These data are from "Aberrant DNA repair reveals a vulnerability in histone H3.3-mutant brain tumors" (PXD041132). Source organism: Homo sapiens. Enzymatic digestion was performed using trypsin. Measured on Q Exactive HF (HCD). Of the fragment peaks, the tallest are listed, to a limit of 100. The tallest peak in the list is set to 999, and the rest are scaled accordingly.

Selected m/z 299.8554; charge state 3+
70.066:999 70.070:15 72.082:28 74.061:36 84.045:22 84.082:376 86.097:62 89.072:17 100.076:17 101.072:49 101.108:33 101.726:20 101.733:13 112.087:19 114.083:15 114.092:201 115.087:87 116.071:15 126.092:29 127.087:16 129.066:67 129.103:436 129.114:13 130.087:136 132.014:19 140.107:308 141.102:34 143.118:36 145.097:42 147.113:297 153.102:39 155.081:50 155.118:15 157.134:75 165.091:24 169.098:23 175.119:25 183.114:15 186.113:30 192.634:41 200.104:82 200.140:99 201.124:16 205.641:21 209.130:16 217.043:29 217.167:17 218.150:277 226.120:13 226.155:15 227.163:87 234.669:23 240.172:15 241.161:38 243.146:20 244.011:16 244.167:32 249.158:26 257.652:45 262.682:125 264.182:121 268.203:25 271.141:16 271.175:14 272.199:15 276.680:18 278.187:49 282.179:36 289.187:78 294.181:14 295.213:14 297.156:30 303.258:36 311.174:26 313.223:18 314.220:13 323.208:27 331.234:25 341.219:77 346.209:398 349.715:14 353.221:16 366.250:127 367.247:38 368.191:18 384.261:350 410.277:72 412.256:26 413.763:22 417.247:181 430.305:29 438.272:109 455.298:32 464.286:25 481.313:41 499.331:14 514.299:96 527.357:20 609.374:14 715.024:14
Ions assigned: 147.113 (y1 +K), 74.061 (y1^2), 218.150 (y2 +A), 346.209 (y4 +AG), 417.247 (y5 +A), 209.130 (y5^2), 313.223 (b3 +LKA), 410.277 (b4 +P), 205.641 (b4^2), 481.313 (b5 +A), 241.161 (b5^2), 276.680 (b6^2 +A), 129.103 (y1-H2O), 130.087 (y1-NH3), 200.140 (y2-H2O), 201.124 (y2-NH3), 295.213 (b3-H2O), 464.286 (b5-NH3), 294.181 (parent-NH3^3), 200.104 (internal-AAG), 271.141 (internal-AAAG), 311.174 (internal-APAA), 368.191 (internal-PAAAG), 70.066 (imm. P), 84.082 (imm. K-NH3), 86.097 (imm. L/I), 101.108 (imm. K)
Shortlist:
- LKAPAAAGAK | likely
- LKAPAAGAAK | unlikely
Measured neutral mass: 896.544 Da